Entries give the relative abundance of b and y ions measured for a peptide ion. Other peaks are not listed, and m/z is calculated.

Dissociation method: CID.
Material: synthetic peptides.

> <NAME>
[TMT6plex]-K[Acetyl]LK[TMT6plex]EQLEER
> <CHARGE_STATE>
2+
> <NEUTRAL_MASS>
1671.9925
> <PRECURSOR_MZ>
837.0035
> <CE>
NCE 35
peak_mz | relative abundance | Ion
:--- | :--- | :---
304.162 | 57 | y2+
400.276 | 40 | b1+
433.204 | 7 | y3+
500.334 | 12 | b4++
513.360 | 16 | b2+
546.288 | 16 | y4+
564.363 | 22 | b5++
580.827 | 6 | y7++
620.905 | 30 | b6++
637.369 | 21 | y8++
674.347 | 61 | y5+
685.426 | 54 | b7++
749.948 | 100 | b8++
803.389 | 34 | y6+
870.618 | 29 | b3+
999.660 | 67 | b4+
1127.719 | 24 | b5+
1160.647 | 29 | y7+
1240.803 | 18 | b6+
1273.731 | 40 | y8+
1369.846 | 95 | b7+
1498.888 | 68 | b8+
//

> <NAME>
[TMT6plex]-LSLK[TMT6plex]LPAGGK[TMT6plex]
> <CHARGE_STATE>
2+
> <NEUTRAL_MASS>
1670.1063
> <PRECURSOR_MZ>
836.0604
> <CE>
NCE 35
peak_mz | relative abundance | Ion
:--- | :--- | :---
343.254 | 8 | b1+
376.276 | 9 | y1+
386.250 | 1 | y6++
430.286 | 7 | b2+
433.297 | 5 | y2+
490.319 | 15 | y3+
507.360 | 6 | b5++
543.370 | 8 | b3+
561.356 | 5 | y4+
564.879 | 8 | y7++
591.405 | 2 | b7++
619.915 | 2 | b8++
621.421 | 7 | y8++
648.426 | 4 | b9++
658.409 | 98 | y5+
664.937 | 32 | y9++
771.493 | 100 | y6+
900.628 | 56 | b4+
1013.712 | 62 | b5+
1110.765 | 3 | b6+
1128.750 | 17 | y7+
1181.802 | 10 | b7+
1238.824 | 3 | b8+
1241.835 | 8 | y8+
1295.845 | 5 | b9+
1328.867 | 18 | y9+
//

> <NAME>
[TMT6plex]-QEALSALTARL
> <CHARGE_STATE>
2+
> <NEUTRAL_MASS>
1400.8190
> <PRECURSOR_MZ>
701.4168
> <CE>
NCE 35
peak_mz | relative abundance | Ion
:--- | :--- | :---
358.229 | 23 | b1+
359.240 | 5 | y3+
460.288 | 9 | y4+
487.271 | 41 | b2+
558.308 | 27 | b3+
573.372 | 5 | y5+
635.869 | 100 | b10++
671.393 | 36 | b4+
731.441 | 23 | y7+
758.425 | 23 | b5+
829.462 | 32 | b6+
844.525 | 18 | y8+
915.562 | 55 | y9+
942.546 | 32 | b7+
1043.593 | 14 | b8+
1044.605 | 45 | y10+
//

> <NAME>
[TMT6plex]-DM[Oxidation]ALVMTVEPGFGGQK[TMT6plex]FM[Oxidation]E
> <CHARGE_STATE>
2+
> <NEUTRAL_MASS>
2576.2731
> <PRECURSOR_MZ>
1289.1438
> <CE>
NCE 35
peak_mz | relative abundance | Ion
:--- | :--- | :---
563.270 | 9 | b3+
676.354 | 17 | b4+
775.422 | 30 | b5+
799.422 | 4 | y4+
901.936 | 4 | y14++
906.463 | 22 | b6+
1007.510 | 13 | b7+
1008.013 | 4 | y16++
1041.524 | 13 | y7+
1043.531 | 9 | y17++
1068.565 | 9 | b16++
1106.579 | 17 | b8+
1142.099 | 13 | b17++
1215.617 | 26 | b18++
1235.621 | 78 | b9+
1245.614 | 9 | y9+
1342.666 | 100 | y10+
1389.696 | 9 | b11+
1471.709 | 35 | y11+
1536.764 | 4 | b12+
1570.777 | 9 | y12+
1671.825 | 13 | y13+
1802.865 | 17 | y14+
1901.934 | 9 | y15+
//

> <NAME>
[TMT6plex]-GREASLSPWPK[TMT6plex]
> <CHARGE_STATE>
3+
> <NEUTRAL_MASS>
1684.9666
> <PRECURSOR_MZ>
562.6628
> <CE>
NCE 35
peak_mz | relative abundance | Ion
:--- | :--- | :---
237.168 | 5 | y2++
287.192 | 2 | b1+
322.190 | 3 | b4++
330.208 | 2 | y3++
365.706 | 4 | b5++
376.276 | 10 | y1+
378.734 | 4 | y4++
422.248 | 7 | b6++
443.293 | 3 | b2+
465.764 | 27 | b7++
473.328 | 100 | y2+
514.290 | 14 | b8++
607.330 | 42 | b9++
655.856 | 2 | b10++
659.408 | 7 | y3+
730.405 | 1 | b5+
756.461 | 18 | y4+
843.493 | 7 | y5+
930.521 | 9 | b7+
1213.653 | 4 | b9+
//

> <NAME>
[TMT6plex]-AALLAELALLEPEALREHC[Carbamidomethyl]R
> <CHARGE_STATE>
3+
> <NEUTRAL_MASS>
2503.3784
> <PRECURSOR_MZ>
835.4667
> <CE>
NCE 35
peak_mz | relative abundance | Ion
:--- | :--- | :---
301.207 | 12 | b1+
335.150 | 5 | y2+
372.244 | 15 | b2+
379.180 | 2 | y5++
435.722 | 3 | y6++
471.240 | 25 | y7++
472.209 | 19 | y3+
485.328 | 26 | b3+
535.762 | 1 | y8++
584.288 | 100 | y9++
598.413 | 28 | b4+
601.251 | 11 | y4+
648.809 | 11 | y10++
669.450 | 16 | b5+
705.351 | 17 | y11++
757.352 | 7 | y5+
761.893 | 15 | y12++
797.412 | 29 | y13++
798.492 | 74 | b6+
853.954 | 12 | y14++
870.436 | 2 | y6+
911.576 | 27 | b7+
918.475 | 9 | y15++
941.473 | 2 | y7+
952.575 | 4 | b16++
953.994 | 26 | y16++
982.613 | 31 | b8+
1010.536 | 34 | y17++
1017.096 | 20 | b17++
1067.078 | 17 | y18++
1070.516 | 2 | y8+
1085.625 | 4 | b18++
1095.698 | 26 | b9+
1102.596 | 40 | y19++
1165.641 | 16 | b19++
1167.569 | 20 | y9+
1208.782 | 12 | b10+
1296.611 | 5 | y10+
1337.824 | 9 | b11+
1634.957 | 1 | b14+
//

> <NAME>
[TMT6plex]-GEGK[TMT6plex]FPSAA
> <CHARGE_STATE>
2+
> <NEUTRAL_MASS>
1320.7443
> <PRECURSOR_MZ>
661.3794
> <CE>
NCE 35
peak_mz | relative abundance | Ion
:--- | :--- | :---
248.124 | 2 | y3+
287.192 | 6 | b1+
345.177 | 9 | y4+
416.234 | 59 | b2+
473.256 | 5 | b3+
489.295 | 100 | b5++
492.245 | 5 | y5+
537.821 | 9 | b6++
581.337 | 68 | b7++
616.856 | 55 | b8++
830.514 | 15 | b4+
849.503 | 6 | y6+
906.525 | 33 | y7+
977.582 | 22 | b5+
1035.567 | 5 | y8+
1074.635 | 3 | b6+
//

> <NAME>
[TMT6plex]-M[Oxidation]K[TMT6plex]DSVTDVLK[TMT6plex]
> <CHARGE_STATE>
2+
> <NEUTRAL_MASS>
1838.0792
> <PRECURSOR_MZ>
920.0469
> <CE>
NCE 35
peak_mz | relative abundance | Ion
:--- | :--- | :---
376.276 | 40 | y1+
588.428 | 100 | y3+
849.490 | 40 | b3+
990.603 | 60 | y7+
1251.666 | 40 | b7+
//